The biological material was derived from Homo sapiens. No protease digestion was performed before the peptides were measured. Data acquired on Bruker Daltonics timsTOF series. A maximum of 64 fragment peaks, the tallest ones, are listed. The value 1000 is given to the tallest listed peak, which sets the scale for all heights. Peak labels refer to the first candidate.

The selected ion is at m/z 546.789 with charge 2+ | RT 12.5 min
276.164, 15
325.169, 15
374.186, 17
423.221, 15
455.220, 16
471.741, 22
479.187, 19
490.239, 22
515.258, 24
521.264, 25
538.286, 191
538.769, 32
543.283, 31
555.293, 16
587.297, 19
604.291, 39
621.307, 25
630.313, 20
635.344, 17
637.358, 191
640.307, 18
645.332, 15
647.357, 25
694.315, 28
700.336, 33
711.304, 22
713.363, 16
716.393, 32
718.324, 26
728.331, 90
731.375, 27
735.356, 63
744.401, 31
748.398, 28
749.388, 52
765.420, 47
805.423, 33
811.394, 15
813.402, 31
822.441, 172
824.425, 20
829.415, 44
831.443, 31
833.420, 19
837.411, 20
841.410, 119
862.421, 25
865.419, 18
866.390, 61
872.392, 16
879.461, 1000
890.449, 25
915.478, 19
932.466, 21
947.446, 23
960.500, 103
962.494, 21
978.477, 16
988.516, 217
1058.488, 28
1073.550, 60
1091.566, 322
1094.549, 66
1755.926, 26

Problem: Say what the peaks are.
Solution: 276.164 y2 +TR, 538.286 y4 +YV, 637.358 y5 +V, 765.420 y6 +Q, 822.441 y7 +G, 879.461 y8 +G, 555.293 b6, 521.264 y4-NH3, 748.398 y6-NH3, 805.423 y7-NH3, 862.421 y8-NH3, 960.500 y9-H2O, 700.336 b7-H2O

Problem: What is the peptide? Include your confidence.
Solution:
#1 NVGGQVYVTR: confident

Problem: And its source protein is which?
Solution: BTB/POZ domain-containing protein KCTD12 (KCTD12, Q96CX2), residues 39 to 48.

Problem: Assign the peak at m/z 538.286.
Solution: The annotation at m/z 538.286 is y4, which stands for the last 4 residues (YVTR), charge 1+.

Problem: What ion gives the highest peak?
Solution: The identity of the m/z 879.461 peak is y8: the last 8 residues (GGQVYVTR), charge 1+.